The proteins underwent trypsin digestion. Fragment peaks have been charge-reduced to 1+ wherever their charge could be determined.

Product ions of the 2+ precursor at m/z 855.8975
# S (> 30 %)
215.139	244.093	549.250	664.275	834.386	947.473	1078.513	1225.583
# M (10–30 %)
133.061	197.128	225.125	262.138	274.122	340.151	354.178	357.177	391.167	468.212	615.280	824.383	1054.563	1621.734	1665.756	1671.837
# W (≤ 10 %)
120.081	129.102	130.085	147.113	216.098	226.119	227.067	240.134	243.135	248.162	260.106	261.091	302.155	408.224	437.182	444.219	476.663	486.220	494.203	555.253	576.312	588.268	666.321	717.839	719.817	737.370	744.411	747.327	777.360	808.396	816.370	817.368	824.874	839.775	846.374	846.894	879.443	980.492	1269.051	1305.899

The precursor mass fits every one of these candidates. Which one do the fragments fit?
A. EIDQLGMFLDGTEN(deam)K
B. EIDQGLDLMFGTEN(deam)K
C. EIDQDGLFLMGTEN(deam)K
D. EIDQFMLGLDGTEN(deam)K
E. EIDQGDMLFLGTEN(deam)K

Candidate D: EIDQFMLGLDGTEN(deam)K. How many b and y ions match? 8 for A, 6 for B, 6 for C, 11 for D and 6 for E.

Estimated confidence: 99%
Fragment matches:
834.39 → y8
1078.51 → y10
947.47 → y9
1225.58 → y11
244.09 → internal-DQ
549.25 → y5
215.14 → a2
664.28 → y6
262.14 → y2
615.28 → b5-18
340.15 → b3-18
357.18 → internal-IDQ
468.21 → b4-18
225.13 → b2-18
120.08 → imm F
817.37 → y8-17
243.14 → b2
777.36 → y7
816.37 → y8-18
846.89 → p-18^2
147.11 → y1
129.10 → y1-18
216.10 → internal-DQ-28
130.09 → y1-17
486.22 → b4
302.16 → internal-MLG